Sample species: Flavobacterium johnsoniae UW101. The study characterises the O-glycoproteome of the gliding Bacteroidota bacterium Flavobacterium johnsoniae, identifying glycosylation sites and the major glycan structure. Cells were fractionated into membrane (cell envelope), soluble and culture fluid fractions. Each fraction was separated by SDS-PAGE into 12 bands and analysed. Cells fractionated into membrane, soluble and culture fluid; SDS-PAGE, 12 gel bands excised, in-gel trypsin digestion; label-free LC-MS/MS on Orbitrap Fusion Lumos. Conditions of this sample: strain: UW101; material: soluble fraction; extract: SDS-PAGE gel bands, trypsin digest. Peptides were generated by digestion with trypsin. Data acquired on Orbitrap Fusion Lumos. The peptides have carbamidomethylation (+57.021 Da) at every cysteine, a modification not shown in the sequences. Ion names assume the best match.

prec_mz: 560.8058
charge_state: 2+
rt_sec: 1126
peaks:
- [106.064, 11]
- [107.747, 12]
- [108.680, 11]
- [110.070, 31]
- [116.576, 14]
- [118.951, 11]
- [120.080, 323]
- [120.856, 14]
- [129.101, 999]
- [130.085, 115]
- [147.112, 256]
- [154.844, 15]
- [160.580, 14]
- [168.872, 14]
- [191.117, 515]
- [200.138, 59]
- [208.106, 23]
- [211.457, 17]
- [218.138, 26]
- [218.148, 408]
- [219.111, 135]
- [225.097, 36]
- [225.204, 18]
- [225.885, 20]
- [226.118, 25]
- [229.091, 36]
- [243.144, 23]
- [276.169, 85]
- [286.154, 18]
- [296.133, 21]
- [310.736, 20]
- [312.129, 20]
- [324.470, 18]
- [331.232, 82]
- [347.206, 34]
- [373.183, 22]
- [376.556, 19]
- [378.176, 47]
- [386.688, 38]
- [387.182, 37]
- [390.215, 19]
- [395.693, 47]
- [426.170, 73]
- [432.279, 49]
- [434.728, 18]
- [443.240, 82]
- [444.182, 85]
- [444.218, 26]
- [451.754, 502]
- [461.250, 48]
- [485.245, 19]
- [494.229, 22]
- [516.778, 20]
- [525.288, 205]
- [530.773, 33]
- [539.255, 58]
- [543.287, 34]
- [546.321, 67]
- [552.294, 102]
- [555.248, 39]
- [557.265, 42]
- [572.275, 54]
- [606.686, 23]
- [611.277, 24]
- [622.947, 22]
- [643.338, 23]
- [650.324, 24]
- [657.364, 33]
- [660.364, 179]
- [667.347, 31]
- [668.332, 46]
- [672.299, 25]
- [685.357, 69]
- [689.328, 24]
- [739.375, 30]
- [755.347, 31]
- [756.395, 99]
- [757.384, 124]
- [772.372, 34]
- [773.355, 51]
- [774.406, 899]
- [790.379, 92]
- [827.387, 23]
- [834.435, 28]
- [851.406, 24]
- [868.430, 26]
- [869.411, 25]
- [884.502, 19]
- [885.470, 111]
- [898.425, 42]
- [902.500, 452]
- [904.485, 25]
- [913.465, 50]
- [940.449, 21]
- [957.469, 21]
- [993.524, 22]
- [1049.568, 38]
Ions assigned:
y_1: 147.112
y_2: 218.148
y_3: 331.232
y_4: 432.279
y_5: 546.321
y_6: 660.364
y_7: 774.406
y_8: 902.500
y_8++: 451.754
y_9: 1049.568
y_9++: 525.288
b_2: 219.111
b_3: 347.206
b_4: 461.250
b_6: 689.328
b_7: 790.379
b_7++: 395.693
y_1-H2O: 129.101
y_1-NH3: 130.085
y_2-H2O: 200.138
y_6-NH3: 643.338
y_7-H2O: 756.395
y_7-NH3: 757.384
y_8-NH3: 885.470
y_9-NH3++: 516.778
b_4-H2O: 443.240
b_4-NH3: 444.218
b_6-NH3: 672.299
b_7-H2O: 772.372
b_7-NH3: 773.355
b_7-H2O++: 386.688
b_7-NH3++: 387.182
b_9-NH3: 957.469
a_2: 191.117
prec-NH3++: 552.294
internal-NN: 229.091
internal-KN: 243.144
internal-FK: 276.169
internal-FKN: 390.215
internal-NNNT: 444.182
imm(F): 120.080
Candidate peptides: {"AFKNNNTIAK": 0.99}
Mods: none; Chemical formula: C49H81N15O15; Calculated monoisotopic mass: 1119.6037 Da; Share of listed intensity explained: 81%; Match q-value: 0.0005; Protein's organism: Flavobacterium johnsoniae; Neutral mass: 1119.597 Da; Specificity: one end was not made by the enzyme